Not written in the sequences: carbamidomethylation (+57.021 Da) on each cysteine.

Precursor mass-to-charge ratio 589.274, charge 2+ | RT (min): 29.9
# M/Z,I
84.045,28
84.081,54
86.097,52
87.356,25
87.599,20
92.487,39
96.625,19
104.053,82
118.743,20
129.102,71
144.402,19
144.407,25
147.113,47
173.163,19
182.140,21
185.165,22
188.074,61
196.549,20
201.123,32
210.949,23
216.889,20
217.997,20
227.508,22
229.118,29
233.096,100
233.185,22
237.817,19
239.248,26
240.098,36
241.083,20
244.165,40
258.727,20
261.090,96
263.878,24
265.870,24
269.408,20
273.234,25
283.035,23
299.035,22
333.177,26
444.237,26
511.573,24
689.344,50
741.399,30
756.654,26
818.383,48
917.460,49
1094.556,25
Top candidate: MEVEVQEGEK
Probability: 99%
Close rivals: none in contention
Monoisotopic mass: 1176.5333 Da
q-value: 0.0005
Species: Sparus aurata
Observed mass: 1176.533 Da
Fragment matches: a2 233.096; b2 261.090; immonium M 104.053; y1-18 129.102; immonium K-17 84.081; y6 689.344; y8 917.460; y7 818.383; y1 147.113; immonium E-18 84.045; y3 333.177

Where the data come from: Sample: Sparus aurata. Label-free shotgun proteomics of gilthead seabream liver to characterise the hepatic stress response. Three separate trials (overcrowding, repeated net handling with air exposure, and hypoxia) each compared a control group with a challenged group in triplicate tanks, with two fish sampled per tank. Recorded for this sample: material: liver; trial: overcrowding; time: 54 days. Cleaved with trypsin. Acquisition instrument: Q Exactive.